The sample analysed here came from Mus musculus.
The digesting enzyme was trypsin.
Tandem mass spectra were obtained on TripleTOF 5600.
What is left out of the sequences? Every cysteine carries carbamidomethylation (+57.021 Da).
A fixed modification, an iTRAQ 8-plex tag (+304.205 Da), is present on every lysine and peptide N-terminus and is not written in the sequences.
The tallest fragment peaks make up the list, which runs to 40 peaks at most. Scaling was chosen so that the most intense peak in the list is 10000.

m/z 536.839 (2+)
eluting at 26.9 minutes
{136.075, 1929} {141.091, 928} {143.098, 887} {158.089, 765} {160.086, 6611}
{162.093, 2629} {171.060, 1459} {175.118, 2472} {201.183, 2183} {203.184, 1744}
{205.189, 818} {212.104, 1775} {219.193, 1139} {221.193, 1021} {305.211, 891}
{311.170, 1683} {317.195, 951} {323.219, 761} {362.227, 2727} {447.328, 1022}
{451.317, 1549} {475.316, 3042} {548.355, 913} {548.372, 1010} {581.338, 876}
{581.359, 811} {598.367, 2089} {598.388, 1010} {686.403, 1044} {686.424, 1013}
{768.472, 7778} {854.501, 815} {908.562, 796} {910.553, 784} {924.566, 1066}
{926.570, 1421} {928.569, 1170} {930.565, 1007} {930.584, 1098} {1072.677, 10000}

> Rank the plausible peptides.
GIPNVLR
Posterior probability: 0.90

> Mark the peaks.
158.089 y(1)-NH3
175.118 y(1)
305.211 tag ion
447.328 a(2)
475.316 b(2)
581.338 y(5)-NH3
598.367 y(5)
686.424 b(4)
1072.677 precursor

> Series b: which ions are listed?
b2 and b4.

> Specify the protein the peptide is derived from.
Cytochrome b-c1 complex subunit 8 (Uqcrq, Q9CQ69), residues 34 to 40.

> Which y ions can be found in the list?
y1 and y5.